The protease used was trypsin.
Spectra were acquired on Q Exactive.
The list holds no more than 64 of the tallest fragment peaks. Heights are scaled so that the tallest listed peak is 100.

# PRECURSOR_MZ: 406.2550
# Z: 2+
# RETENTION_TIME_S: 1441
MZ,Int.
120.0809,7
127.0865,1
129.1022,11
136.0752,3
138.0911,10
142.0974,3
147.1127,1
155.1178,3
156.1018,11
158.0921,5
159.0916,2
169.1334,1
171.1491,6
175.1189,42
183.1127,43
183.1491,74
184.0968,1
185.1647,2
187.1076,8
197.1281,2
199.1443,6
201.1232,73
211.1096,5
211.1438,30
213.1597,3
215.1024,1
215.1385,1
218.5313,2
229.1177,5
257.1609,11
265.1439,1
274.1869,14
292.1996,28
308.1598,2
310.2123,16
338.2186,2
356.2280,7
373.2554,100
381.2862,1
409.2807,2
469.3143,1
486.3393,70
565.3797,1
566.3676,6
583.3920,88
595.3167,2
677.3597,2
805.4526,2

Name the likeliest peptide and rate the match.
- EVPIVVR - 99%

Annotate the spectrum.
158.0921  y1-17
169.1334  internal VP-28
171.1491  internal VV-28
175.1189  y1
183.1491  internal PI-28
185.1647  internal IV-28
197.1281  internal VP
199.1443  internal VV
201.1232  a2
211.1096  b2-18
211.1438  internal PI
213.1597  internal IV
229.1177  b2
257.1609  y2-17
274.1869  y2
292.1996  y5(2+)
308.1598  b3-18
310.2123  internal VPI
356.2280  y3-17
373.2554  y3
409.2807  internal VPIV
469.3143  y4-17
486.3393  y4
566.3676  y5-17
583.3920  y5

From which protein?
Large ribosomal subunit protein uL15 (AA0117_g11396, A0A177D6U9, Alternaria alternata), residues 119 to 125.

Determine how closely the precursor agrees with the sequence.
Theory gives m/z 406.2554; the error is then -1.1 ppm.

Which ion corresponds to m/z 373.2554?
mz=373.2554; ion=y3; description=the last 3 residues (VVR), charge 1+

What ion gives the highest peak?
The ion y3 accounts for m/z 373.2554: the last 3 residues (VVR), charge 1+.